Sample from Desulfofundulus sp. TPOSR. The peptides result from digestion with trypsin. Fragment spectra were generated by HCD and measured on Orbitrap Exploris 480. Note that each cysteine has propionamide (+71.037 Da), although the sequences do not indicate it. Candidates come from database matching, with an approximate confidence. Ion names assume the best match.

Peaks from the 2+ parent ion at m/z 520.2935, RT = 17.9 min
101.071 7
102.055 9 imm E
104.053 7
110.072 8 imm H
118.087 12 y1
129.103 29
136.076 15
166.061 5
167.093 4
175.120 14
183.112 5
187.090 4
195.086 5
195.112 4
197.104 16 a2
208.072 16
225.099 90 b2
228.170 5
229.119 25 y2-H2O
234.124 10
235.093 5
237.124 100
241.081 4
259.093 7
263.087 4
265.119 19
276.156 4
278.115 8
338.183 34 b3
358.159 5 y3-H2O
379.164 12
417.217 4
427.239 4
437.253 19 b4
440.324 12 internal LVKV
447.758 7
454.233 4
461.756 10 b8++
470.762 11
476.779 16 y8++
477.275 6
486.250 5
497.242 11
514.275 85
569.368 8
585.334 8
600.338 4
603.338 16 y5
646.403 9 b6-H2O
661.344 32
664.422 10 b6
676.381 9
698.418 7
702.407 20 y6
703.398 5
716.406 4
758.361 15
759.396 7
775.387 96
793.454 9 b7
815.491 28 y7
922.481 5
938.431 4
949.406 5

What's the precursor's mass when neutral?
It comes to 1038.572 Da, via (m/z − 1.00728) × 2.

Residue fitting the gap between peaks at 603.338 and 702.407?
Difference 99.069, in line with valine (V) (residue mass 99.068).

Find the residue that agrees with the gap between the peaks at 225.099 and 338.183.
The separation is 113.084, consistent with leucine or isoleucine (L/I) at residue mass 113.084.

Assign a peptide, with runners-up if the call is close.
SHLVKVEEV, near certain

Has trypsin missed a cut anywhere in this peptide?
1; cleavage was missed after K5.